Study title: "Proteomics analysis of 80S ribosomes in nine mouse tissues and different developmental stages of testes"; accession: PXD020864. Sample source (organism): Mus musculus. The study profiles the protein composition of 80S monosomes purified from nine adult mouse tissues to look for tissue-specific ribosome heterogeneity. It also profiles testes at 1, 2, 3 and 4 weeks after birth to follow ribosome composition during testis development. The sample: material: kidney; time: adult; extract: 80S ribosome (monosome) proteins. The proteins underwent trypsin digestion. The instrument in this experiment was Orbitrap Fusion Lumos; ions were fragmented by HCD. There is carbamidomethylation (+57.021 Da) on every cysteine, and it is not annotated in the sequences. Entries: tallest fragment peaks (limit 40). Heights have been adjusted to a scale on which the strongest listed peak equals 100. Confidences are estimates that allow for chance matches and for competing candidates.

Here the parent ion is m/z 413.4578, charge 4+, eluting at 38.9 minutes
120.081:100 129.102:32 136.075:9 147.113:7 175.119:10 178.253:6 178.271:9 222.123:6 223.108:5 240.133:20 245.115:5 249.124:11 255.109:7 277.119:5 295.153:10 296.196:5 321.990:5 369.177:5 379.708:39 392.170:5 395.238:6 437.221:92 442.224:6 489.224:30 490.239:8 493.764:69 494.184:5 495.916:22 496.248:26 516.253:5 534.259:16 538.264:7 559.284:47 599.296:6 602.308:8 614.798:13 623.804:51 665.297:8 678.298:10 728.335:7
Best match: FEKEMIDRIPCGR [99%]
PTMs: only the fixed ones
Formula: C70H115N21O21S2
Theoretical neutral mass: 1649.8018 Da
Error: +0.2 ppm
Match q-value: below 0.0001
Protein: 2,4-dienoyl-CoA reductase [(3E)-enoyl-CoA-producing], mitochondrial (Decr1, Q9CQ62)
Position in protein: 258-270
Precursor neutral mass: 1649.802 Da
Residues the ladder does not order: F1-E2, C11-G12
Peak identities: 120.081 imm F; 175.119 y(1); 245.115 y(4) 2+; 249.124 a(2); 277.119 b(2); 379.708 y(6) 2+; 392.170 y(3); 437.221 y(7) 2+; 489.224 y(4); 493.764 y(8) 2+; 534.259 b(4); 559.284 y(9) 2+; 602.308 y(5); 614.798 y(10)-H2O 2+; 623.804 y(10) 2+; 665.297 b(5)